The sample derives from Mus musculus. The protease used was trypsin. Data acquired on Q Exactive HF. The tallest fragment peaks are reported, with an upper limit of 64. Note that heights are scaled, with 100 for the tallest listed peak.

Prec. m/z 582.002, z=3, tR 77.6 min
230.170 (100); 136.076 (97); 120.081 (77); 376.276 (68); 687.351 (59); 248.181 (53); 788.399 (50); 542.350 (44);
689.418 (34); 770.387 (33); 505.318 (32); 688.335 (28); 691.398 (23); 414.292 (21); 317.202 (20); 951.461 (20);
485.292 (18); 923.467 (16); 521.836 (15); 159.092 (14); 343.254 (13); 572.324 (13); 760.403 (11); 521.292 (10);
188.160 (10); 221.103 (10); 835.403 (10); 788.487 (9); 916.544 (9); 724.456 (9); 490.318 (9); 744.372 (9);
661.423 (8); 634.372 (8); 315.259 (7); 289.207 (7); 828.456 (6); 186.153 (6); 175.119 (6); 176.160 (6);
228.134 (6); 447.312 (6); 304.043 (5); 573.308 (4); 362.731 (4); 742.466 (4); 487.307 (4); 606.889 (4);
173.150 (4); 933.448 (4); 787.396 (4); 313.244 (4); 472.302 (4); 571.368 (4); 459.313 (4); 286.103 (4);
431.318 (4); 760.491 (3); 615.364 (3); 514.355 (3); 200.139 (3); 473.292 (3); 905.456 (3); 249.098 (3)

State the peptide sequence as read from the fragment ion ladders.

Neutral precursor mass: 1742.984 Da, from m/z 582.002 at charge 3+.

For the y series, read from the C-terminus and start from water plus a proton (19.018):
y1 376.276: +357.258 = K(+229.16)
y2 505.318: +129.042 = E
y3 691.398: +186.080 = W
y4 828.456: +137.058 = H
The gap from the last y ion to the whole peptide (MH+) is 915.54, which corresponds to a gap (residues unknown)

The b-ion series, read from the N-terminus, with a start of 1.007 (one proton):
b1 343.254: +342.247 = L/I with the terminal +229.16
b2 414.292: +71.038 = A
b3 542.350: +128.058 = Q
b4 689.418: +147.068 = F
b5 788.487: +99.069 = V
b6 916.544: +128.057 = Q

Peptide matched to the spectrum: (+229.16)-LAQFVQHWEK(+229.16), computed mass 1742.987 Da. The masses do not tell L from I, so that choice is not read from the ladders.

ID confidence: 0.99
Peak assignments: y1 = 376.276; y2 = 505.318; y3 = 691.398; y4 = 828.456; b1 = 343.254; b2 = 414.292; b3 = 542.350; b4 = 689.418; b5 = 788.487; b6 = 916.544; y2-H2O = 487.307; a1 = 315.259; a3 = 514.355; a4 = 661.423; a5 = 760.491; imm. F = 120.081; imm. W = 159.092; tag ion = 230.170